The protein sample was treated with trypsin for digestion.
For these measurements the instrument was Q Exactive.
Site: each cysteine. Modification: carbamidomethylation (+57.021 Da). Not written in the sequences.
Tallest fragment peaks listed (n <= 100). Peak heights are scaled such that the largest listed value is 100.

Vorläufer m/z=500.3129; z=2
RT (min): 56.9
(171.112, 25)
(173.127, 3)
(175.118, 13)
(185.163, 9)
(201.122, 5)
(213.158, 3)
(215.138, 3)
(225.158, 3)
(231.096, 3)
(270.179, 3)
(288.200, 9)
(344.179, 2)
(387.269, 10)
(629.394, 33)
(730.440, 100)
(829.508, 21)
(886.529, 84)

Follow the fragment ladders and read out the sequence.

Converting the precursor at m/z 500.3129 (2+) to neutral mass gives 998.611 Da.

y series read C-terminus first; origin at water plus a proton (19.018):
y1 175.118: +156.100 = R
y2 288.200: +113.082 = L/I
y3 387.269: +99.069 = V
y5 629.394: +242.125 = a gap that may be E + L/I, or K + N (this step gives no order)
y6 730.440: +101.046 = T
y7 829.508: +99.068 = V
y8 886.529: +57.021 = G
The whole peptide (MH+) lies 113.09 above the last y ion, matching L/I

b ions, from the N-terminus, starting at a proton (1.007):
b2 171.112: +170.105 = a gap that may be A + V, or G + L/I (this step gives no order)
b3 270.179: +99.067 = V

These steps get as far as LGVT[242.125 Da]VLR, leaving the gaps open. Mass does not tell L from I, so L stands for either.

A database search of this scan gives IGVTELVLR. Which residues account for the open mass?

242.125: EL, 242.127 by calculation
Its calculated mass is 998.612 Da, and the precursor gives 998.611.

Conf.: 0.99
Fragment matches: 171.112 (b2), 173.127 (internal-VT-CO), 175.118 (y1), 185.163 (internal-LV-CO), 201.122 (internal-VT), 213.158 (internal-LV), 231.096 (internal-TE), 270.179 (b3), 288.200 (y2), 344.179 (internal-TEL), 387.269 (y3), 629.394 (y5), 730.440 (y6), 829.508 (y7), 886.529 (y8)